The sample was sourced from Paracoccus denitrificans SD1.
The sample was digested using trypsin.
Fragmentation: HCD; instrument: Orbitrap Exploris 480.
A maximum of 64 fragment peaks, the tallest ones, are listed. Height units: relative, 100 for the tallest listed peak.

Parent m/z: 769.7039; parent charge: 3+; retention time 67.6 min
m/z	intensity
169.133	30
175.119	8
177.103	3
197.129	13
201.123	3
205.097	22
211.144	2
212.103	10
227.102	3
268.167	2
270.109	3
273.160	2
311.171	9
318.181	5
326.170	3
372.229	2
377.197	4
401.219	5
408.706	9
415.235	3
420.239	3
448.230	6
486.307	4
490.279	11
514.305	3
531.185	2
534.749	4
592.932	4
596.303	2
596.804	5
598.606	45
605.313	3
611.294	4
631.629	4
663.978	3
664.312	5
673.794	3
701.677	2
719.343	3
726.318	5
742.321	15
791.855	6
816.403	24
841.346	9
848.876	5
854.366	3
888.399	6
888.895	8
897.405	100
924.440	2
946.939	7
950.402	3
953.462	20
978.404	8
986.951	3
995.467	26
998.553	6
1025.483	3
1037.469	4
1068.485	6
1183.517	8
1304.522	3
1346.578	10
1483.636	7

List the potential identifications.
FGLPVPNVHYDDHPNDIAMR - 0.99

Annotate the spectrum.
y15^2+ 897.405
int(PV-CO) 169.133
y17^2+ 995.467
y7 816.403
b2 205.097
y8 953.462
y12^2+ 742.321
int(PV) 197.129
y4 490.279
int(PN) 212.103
y11 1346.578
y7^2+ 408.706
int(VPN) 311.171
y15-NH3^2+ 888.895
y10 1183.517
y1 175.119
y12 1483.636
y16^2+ 946.939
y13^2+ 791.855
int(PNVH) 448.230
y9 1068.485
y15-H2O^2+ 888.399
b3 318.181
y14^2+ 848.876
int(PNVHYD) 726.318
y17^3+ isotope 664.312
a5 486.307
int(PNVHY) 611.294
y3 377.197
y9^2+ 534.749
y11^2+ 673.794
b5 514.305
a2 177.103
y17-NH3^2+ 986.951
y17^3+ 663.978
b4 415.235
y5 605.313
int(HYDD) 531.185
int(LP) 211.144
int(GLP) 268.167
y18^3+ 701.677